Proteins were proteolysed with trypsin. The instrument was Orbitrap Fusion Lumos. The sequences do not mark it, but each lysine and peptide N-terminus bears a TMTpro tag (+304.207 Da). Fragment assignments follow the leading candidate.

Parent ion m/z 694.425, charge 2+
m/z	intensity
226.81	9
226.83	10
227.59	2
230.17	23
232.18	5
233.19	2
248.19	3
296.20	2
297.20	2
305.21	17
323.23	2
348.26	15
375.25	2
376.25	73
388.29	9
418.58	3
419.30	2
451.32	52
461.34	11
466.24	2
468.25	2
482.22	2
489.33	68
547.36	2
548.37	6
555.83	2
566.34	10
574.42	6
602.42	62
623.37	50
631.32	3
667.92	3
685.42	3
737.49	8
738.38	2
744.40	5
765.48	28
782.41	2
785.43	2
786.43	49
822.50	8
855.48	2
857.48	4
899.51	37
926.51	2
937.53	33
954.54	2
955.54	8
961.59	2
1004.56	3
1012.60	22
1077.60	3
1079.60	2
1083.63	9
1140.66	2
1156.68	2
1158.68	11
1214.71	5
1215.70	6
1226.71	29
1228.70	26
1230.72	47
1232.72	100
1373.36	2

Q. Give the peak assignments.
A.
m/z 376.25: b1
m/z 489.33: b2
m/z 602.42: b3
m/z 451.32: y1
m/z 623.37: y3
m/z 786.43: y4
m/z 899.51: y5
m/z 937.53: b6
m/z 765.48: b4
m/z 1012.60: y6
m/z 305.21: cleaved tag
m/z 348.26: a1
m/z 461.34: a2
m/z 566.34: y2
m/z 822.50: b5
m/z 737.49: a4
m/z 574.42: a3
m/z 685.42: p-H2O++

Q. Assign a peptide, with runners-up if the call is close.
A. AILYGDK (near certain)

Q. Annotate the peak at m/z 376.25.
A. Assignment for m/z 376.25: b1, i.e. the first residue (A), charge 1+.

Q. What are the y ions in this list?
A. y1, y2, y3, y4, y5 and y6.

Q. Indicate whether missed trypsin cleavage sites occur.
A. Missed cleavages: none.